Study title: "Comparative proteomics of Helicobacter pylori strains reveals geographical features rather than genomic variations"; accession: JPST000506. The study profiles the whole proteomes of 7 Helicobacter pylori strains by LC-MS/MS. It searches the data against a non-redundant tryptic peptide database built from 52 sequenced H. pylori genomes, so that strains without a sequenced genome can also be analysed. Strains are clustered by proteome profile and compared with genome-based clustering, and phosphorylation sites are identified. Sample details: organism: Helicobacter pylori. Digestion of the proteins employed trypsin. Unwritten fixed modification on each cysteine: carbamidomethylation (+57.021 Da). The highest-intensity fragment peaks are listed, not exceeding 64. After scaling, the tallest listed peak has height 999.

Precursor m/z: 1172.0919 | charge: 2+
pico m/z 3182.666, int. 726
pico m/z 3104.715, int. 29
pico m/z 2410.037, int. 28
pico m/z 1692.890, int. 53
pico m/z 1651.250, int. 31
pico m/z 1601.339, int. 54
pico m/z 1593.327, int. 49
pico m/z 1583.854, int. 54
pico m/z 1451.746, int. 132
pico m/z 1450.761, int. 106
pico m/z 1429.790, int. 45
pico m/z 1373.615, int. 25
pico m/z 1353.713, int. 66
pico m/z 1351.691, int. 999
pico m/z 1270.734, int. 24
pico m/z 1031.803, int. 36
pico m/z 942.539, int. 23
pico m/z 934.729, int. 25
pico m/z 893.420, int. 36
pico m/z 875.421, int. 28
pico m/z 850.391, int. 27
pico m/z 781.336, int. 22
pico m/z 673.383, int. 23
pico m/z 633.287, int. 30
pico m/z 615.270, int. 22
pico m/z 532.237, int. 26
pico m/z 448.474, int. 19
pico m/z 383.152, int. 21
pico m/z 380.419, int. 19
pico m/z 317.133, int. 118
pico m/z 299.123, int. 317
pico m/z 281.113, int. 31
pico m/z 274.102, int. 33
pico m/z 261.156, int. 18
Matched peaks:
m/z 1351.691: y11
m/z 1450.761: y12 +V
m/z 1692.890: y14 +EI
m/z 274.102: b3 +ESG
m/z 893.420: b8
m/z 532.237: b5-H2O
m/z 633.287: b6-H2O
m/z 875.421: b8-H2O
m/z 1451.746: y12 iso1
Peptide matches:
1. ESGIYTEIVPFFESIENIQK (prob. 0.60)
2. none of these (prob. 0.40)